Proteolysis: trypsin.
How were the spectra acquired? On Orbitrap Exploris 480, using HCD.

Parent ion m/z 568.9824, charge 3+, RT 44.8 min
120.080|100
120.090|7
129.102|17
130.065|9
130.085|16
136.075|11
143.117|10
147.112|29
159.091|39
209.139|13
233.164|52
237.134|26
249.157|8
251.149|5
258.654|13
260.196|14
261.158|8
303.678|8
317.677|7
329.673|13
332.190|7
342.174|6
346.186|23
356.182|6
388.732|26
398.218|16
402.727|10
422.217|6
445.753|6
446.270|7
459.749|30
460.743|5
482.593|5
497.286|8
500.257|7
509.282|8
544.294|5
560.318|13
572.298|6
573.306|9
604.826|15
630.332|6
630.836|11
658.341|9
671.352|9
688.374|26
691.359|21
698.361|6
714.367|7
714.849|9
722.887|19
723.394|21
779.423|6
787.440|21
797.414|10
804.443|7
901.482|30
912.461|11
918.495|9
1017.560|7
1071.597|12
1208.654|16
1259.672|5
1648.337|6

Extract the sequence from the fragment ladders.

Precursor: m/z 568.9824; charge: 3+; neutral mass: 1703.925 Da.

We read the y series from the C-terminus, starting from water plus a proton (19.018):
y1 147.112: +128.094 = K
y2 260.196: +113.084 = L/I
y3 446.270: +186.074 = W
y4 560.318: +114.048 = N
y5 688.374: +128.056 = Q
y6 787.440: +99.066 = V
y7 901.482: +114.042 = N
y9 1071.597: +170.115 = a gap consistent with A + V, or G + L/I
y10 1208.654: +137.057 = H
Subtracting the last y ion from MH+: 496.28 = a gap of unknown composition

Starting from a proton (1.007), the b series reads from the N-terminus:
b2 261.158: +260.151 = a gap consistent with F + L/I
b3 398.218: +137.060 = H
b4 497.286: +99.068 = V
b6 691.359: +194.073 = a gap consistent with G + H
b7 804.443: +113.084 = L/I
b8 918.495: +114.052 = N
b9 1017.560: +99.065 = V
b11 1259.672: +242.112 = a gap consistent with E + L/I, or N + Q
(MH+ - H2O) less the final b ion: 427.25 = a gap of unknown composition

Between the cleavages of b 691.359 and y 1071.597, by the precursor mass: 57.02 = G

From these steps alone: [gap 260.151]HVHGLNVQNWLK. Each L may be isoleucine.

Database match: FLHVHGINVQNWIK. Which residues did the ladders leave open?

FL accounts for the 260.151 gap (calc. 260.152).
Total: 1703.926 Da calculated, 1703.925 Da from the precursor.

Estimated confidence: 99%
Fragment ions:
120.080  imm(F)
233.164  a2
159.091  imm(W)
459.749  b8^2
901.482  y7
147.112  y1
688.374  y5
237.134  int(HV)
346.186  b6^2
787.440  y6
723.394  y12^2 isotope
691.359  b6
722.887  y12^2
129.102  y1-18
1208.654  y10
398.218  b3
130.085  y1-17
604.826  y10^2
260.196  y2
560.318  y4
209.139  int(HV-28)
1071.597  y9
402.727  b7^2
714.849  b12-17^2
573.306  b10^2
671.352  y5-17
918.495  b8
261.158  b2
509.282  b9^2
497.286  b4
1017.560  b9
804.443  b7
714.367  b12-18^2
446.270  y3
317.677  b5^2
630.332  b11^2
342.174  int(NVQ)
779.423  y13^2
251.149  int(LH)
1259.672  b11